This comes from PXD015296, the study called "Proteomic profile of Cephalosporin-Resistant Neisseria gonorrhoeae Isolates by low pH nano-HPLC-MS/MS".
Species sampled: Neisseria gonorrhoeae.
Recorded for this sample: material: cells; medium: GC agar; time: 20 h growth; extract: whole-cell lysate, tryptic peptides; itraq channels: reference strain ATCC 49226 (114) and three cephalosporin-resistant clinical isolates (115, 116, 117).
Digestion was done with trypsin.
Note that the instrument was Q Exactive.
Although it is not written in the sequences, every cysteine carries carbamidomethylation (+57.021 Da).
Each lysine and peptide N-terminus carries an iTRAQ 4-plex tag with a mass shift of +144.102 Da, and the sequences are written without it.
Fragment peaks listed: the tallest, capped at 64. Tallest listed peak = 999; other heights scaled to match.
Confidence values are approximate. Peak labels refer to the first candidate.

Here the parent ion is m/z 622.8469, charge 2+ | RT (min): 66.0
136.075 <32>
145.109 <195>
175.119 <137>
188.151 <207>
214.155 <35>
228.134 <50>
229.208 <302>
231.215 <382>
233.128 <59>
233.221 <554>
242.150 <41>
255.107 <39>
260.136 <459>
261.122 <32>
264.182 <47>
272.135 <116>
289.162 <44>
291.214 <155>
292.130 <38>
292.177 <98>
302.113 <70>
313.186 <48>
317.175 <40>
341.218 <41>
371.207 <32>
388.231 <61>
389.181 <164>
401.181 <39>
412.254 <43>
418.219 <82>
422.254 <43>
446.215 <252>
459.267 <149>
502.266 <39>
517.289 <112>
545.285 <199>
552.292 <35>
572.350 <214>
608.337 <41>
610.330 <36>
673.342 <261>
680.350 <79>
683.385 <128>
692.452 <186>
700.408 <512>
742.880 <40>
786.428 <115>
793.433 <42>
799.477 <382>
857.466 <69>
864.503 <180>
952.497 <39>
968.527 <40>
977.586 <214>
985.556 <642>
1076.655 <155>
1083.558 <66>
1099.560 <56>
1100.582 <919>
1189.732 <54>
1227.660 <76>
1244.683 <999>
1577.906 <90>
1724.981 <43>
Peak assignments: intact tag (145.109); y1 (175.119); b1 (260.136); y2-NH3 (272.135); y2 (289.162); internal QLA (313.186); internal VQL (341.218); y3-NH3 (371.207); y3 (388.231); internal VQLA (412.254); a2 (418.219); b2 (446.215); y4 (459.267); a3 (517.289); b3 (545.285); y5 (572.350); b4 (673.342); y6-NH3 (683.385); y6 (700.408); b5 (786.428); y7 (799.477); b6 (857.466); y8-NH3 (968.527); y8 (985.556); parent (1244.683)
Top hit: DWVQLAVNR
Conf.: secure
Modified residues: only the fixed ones | Monoisotopic mass: 1243.6795 Da | Matched intensity: 53% | Bond coverage: 8 of 8
Likely interfering peptide: FPYQIVIGDKEK, 3+, precursor 623.70. Ions: y1 (291.214); b3 (552.292); b4 (680.350); y3 (692.452); b5 (793.433); y5 (864.503); y6 (977.586); y7 (1076.655); y8 (1189.732); y11 (1577.906)